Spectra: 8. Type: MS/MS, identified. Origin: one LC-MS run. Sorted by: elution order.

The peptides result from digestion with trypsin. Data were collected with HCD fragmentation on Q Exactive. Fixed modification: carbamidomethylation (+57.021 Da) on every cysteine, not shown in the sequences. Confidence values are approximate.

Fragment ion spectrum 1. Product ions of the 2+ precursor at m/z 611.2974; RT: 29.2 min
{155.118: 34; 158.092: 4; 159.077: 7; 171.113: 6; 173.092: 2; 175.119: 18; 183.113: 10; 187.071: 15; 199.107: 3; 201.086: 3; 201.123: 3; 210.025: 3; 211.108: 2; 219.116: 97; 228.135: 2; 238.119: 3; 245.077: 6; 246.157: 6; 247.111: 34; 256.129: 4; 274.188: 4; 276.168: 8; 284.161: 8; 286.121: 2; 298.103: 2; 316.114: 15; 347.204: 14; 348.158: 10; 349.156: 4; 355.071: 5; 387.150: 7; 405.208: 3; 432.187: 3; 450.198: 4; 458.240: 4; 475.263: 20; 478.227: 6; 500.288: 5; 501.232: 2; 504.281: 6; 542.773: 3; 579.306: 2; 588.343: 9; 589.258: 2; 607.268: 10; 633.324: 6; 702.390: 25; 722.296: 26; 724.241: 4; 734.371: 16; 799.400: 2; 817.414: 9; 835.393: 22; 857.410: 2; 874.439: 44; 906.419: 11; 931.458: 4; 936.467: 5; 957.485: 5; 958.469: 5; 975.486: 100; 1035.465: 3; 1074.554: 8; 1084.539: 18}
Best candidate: M[Oxidation]VTGDNIQTAR [very strong]
Modified residues: oxidation on M1
Elemental formula: C48H84N16O19S
Backbone bonds with an ion: 10 of 10
Order not fixed by the main ion series: none
Interpreted peaks: 158.092 y1-NH3, 159.077 internal TG, 173.092 internal TA, 175.119 y1, 183.113 b2-CH4SO, 201.123 internal VT, 219.116 a2, 228.135 internal NI, 246.157 y2, 247.111 b2, 284.161 b3-CH4SO, 347.204 y3, 348.158 b3, 458.240 y4-NH3, 475.263 y4, 588.343 y5, 702.390 y6, 799.400 y7-H2O, 817.414 y7, 857.410 y8-NH3, 874.439 y8, 957.485 y9-H2O, 958.469 y9-NH3, 975.486 y9, 1074.554 y10

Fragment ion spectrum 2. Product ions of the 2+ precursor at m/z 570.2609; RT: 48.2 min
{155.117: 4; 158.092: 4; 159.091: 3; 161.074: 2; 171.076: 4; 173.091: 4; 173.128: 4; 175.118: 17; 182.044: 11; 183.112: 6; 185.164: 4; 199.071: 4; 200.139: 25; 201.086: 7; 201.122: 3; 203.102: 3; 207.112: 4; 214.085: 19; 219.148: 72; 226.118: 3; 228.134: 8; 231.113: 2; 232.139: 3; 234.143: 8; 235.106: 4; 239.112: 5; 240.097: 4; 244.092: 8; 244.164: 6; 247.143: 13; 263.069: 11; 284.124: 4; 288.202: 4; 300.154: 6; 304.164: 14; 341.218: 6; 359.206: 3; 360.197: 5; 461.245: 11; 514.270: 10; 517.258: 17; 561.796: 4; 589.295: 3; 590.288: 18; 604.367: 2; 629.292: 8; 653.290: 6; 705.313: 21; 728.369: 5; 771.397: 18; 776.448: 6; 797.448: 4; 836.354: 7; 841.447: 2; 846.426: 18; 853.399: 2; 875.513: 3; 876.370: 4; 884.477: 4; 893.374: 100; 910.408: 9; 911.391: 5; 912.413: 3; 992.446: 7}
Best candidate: FVGMDETGQR [very strong]
Modified residues: none
Elemental formula: C47H74N14O17S
Backbone bonds with an ion: 8 of 9
Order not fixed by the main ion series: G8-Q9
Interpreted peaks: 158.092 y1-NH3, 175.118 y1, 219.148 a2, 247.143 b2, 304.164 b3, 360.197 y3, 461.245 y4, 590.288 y5, 705.313 y6, 836.354 y7, 893.374 y8, 992.446 y9

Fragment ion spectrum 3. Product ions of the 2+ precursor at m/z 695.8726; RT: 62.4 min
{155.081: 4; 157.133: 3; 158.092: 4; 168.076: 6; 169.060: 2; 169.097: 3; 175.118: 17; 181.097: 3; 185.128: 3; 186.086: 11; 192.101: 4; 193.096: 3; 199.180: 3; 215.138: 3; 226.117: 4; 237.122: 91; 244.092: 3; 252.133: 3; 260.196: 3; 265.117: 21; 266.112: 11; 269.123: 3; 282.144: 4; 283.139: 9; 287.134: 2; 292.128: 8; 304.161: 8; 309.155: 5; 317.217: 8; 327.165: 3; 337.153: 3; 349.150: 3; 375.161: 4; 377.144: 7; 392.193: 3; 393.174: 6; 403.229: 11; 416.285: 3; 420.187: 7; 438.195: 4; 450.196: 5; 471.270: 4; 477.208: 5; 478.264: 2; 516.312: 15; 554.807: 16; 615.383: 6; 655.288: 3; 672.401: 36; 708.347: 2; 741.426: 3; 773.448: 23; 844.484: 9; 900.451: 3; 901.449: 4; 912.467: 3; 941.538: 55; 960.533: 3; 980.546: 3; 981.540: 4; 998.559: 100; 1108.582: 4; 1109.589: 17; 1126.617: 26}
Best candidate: TYQGPATGVIVER [very strong]
Modified residues: none
Elemental formula: C61H99N17O20
Backbone bonds with an ion: 11 of 12
Order not fixed by the main ion series: T1-Y2
Interpreted peaks: 155.081 internal GP, 158.092 y1-NH3, 169.097 internal PA, 175.118 y1, 186.086 internal QG, 226.117 internal GPA, 237.122 a2, 265.117 b2, 283.139 internal QGP, 287.134 y2-NH3, 292.128 internal YQ, 304.161 y2, 327.165 internal GPAT, 349.150 internal YQG, 375.161 b3-H2O, 393.174 b3, 403.229 y3, 450.196 b4, 471.270 y9^2, 516.312 y4, 554.807 y11-H2O^2, 615.383 y5, 672.401 y6, 773.448 y7, 844.484 y8, 941.538 y9, 980.546 y10-H2O, 981.540 y10-NH3, 998.559 y10, 1109.589 y11-NH3, 1126.617 y11

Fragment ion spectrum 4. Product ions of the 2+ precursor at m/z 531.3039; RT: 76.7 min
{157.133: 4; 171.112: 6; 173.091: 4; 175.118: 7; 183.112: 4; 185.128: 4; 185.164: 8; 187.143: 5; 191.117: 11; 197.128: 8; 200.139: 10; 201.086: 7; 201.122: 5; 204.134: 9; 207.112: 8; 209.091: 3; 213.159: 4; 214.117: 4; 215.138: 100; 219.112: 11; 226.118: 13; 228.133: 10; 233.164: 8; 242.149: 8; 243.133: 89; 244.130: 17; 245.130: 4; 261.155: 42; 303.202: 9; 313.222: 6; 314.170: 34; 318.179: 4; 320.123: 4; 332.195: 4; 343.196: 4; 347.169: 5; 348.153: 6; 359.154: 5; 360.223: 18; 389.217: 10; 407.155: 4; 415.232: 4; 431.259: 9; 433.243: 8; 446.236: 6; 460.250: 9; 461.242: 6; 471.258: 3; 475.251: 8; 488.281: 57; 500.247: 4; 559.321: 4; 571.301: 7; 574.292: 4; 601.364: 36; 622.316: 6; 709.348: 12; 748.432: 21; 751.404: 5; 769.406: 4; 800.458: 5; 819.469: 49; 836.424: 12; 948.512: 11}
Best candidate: LEAFIGAVNK [very strong]
Modified residues: none
Elemental formula: C49H80N12O14
Backbone bonds with an ion: 8 of 9
Order not fixed by the main ion series: N9-K10
Interpreted peaks: 171.112 internal IG, 173.091 internal EA-CO, 191.117 internal AF-CO, 201.086 internal EA, 214.117 internal VN, 215.138 a2, 219.112 internal AF, 228.133 internal GAV, 242.149 internal IGA, 243.133 b2, 244.130 y2-NH3, 261.155 y2, 314.170 b3, 318.179 internal FIG, 332.195 internal AFI, 343.196 y3-NH3, 348.153 internal EAF, 360.223 y3, 389.217 internal AFIG, 431.259 y4, 433.243 a4, 461.242 b4, 471.258 y5-NH3, 488.281 y5, 601.364 y6, 748.432 y7, 819.469 y8, 948.512 y9

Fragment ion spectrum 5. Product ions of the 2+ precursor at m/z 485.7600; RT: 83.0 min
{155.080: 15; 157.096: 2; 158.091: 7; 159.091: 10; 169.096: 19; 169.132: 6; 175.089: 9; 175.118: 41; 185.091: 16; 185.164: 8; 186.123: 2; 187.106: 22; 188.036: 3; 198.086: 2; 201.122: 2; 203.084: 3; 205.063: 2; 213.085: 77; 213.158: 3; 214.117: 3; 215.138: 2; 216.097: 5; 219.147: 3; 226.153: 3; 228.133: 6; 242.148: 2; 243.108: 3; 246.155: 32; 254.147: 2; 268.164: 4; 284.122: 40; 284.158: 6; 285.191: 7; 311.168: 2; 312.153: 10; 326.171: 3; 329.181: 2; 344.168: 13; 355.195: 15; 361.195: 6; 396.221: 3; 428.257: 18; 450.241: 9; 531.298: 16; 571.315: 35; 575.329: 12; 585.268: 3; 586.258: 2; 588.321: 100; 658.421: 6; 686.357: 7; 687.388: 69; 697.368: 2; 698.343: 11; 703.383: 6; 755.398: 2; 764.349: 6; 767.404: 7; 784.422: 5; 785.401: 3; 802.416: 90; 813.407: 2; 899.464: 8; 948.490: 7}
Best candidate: APDVGGLWR [very strong]
Modified residues: none
Elemental formula: C44H67N13O12
Backbone bonds with an ion: 7 of 8
Order not fixed by the main ion series: G6-L7
Interpreted peaks: 157.096 internal VG, 158.091 y1-NH3, 159.091 imm W, 169.096 b2, 175.118 y1, 185.091 internal PD-CO, 213.085 internal PD, 214.117 internal VGG, 228.133 internal GGL, 284.122 b3, 312.153 internal PDV, 344.168 y2-NH3, 361.195 y2, 450.241 y8^2, 531.298 y4, 588.321 y5, 687.388 y6, 802.416 y7, 899.464 y8

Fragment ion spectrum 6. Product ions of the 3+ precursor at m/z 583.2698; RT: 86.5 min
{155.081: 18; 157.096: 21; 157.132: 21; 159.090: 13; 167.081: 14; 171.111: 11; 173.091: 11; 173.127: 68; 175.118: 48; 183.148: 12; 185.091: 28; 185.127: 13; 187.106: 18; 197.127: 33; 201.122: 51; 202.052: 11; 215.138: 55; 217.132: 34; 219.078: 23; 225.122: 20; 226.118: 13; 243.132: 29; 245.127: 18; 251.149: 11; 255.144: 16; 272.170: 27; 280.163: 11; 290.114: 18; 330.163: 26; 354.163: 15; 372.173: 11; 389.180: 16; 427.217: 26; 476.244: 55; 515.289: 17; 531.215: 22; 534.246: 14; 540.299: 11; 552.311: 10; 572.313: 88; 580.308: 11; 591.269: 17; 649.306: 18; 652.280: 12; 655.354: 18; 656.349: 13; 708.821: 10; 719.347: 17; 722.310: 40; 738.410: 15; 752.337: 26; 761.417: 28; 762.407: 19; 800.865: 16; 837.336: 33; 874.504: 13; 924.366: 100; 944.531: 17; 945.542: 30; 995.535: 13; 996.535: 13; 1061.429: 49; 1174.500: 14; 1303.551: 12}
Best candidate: FPSIELHSDMDATER [very strong]
Modified residues: none
Elemental formula: C74H114N20O27S
Backbone bonds with an ion: 12 of 14
Order not fixed by the main ion series: A12-E14
Interpreted peaks: 175.118 y1, 217.132 a2, 245.127 b2, 330.163 internal SIE, 427.217 internal PSIE, 476.244 y4, 531.215 y9^2, 534.246 y14^3, 540.299 internal PSIEL, 591.269 y5, 652.280 y11^2, 708.821 y12^2, 722.310 y6, 752.337 y13^2, 800.865 y14^2, 837.336 y7, 924.366 y8, 1061.429 y9, 1174.500 y10, 1303.551 y11

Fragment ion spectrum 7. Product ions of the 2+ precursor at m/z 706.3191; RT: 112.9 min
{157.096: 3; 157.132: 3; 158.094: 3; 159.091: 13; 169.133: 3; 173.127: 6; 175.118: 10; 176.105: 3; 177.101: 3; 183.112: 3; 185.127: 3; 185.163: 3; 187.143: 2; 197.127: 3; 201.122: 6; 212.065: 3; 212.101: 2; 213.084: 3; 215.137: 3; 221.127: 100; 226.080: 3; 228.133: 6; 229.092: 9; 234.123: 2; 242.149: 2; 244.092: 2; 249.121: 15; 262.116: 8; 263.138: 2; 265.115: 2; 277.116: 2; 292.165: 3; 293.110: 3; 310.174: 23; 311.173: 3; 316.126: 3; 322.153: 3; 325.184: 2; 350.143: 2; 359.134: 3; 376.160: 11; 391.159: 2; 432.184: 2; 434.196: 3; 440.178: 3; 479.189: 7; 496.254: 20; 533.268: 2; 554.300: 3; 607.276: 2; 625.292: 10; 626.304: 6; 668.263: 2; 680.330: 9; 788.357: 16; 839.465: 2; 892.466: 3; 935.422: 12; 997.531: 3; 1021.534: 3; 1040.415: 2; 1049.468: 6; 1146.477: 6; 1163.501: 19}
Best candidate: TFNNFYEWYK [very strong]
Modified residues: none
Elemental formula: C70H86N14O18
Backbone bonds with an ion: 7 of 9
Order not fixed by the main ion series: T1-F2, Y9-K10
Interpreted peaks: 159.091 imm W, 221.127 a2, 229.092 internal NN, 234.123 internal FN-CO, 249.121 b2, 262.116 internal FN, 265.115 internal YE-CO, 292.165 y2-H2O, 293.110 internal YE, 310.174 y2, 316.126 internal EW, 376.160 internal FNN, 440.178 internal FYE, 479.189 internal YEW, 496.254 y3, 607.276 y4-H2O, 625.292 y4, 788.357 y5, 935.422 y6, 1049.468 y7, 1146.477 y8-NH3, 1163.501 y8

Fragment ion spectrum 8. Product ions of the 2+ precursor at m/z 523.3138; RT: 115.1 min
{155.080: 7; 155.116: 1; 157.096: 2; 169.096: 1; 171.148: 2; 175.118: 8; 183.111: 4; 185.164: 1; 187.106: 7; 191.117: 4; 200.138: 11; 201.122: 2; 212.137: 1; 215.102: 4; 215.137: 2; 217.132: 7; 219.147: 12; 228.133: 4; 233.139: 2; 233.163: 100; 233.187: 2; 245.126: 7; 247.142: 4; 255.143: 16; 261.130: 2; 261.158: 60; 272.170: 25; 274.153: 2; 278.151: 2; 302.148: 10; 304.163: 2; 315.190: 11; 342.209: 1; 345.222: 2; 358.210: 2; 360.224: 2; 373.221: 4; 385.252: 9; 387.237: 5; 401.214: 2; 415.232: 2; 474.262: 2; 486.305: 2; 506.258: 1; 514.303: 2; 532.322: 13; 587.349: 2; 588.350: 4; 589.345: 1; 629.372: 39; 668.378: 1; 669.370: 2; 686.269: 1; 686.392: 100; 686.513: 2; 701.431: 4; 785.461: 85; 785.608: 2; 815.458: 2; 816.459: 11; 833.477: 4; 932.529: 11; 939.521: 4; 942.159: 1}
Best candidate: LFVGPFIPR [very strong]
Modified residues: none
Elemental formula: C53H80N12O10
Backbone bonds with an ion: 8 of 8
Order not fixed by the main ion series: none
Interpreted peaks: 155.080 internal GP, 157.096 internal VG, 175.118 y1, 217.132 internal PF-CO, 219.147 internal FV-CO, 233.163 a2, 245.126 internal PF, 247.142 internal FV, 255.143 y2-NH3, 261.158 b2, 272.170 y2, 302.148 internal GPF, 304.163 internal FVG, 315.190 y5^2, 358.210 internal PFI, 360.224 b3, 385.252 y3, 401.214 internal FVGP, 415.232 internal GPFI, 486.305 a5, 514.303 b5, 532.322 y4, 629.372 y5, 669.370 y6-NH3, 686.392 y6, 785.461 y7, 932.529 y8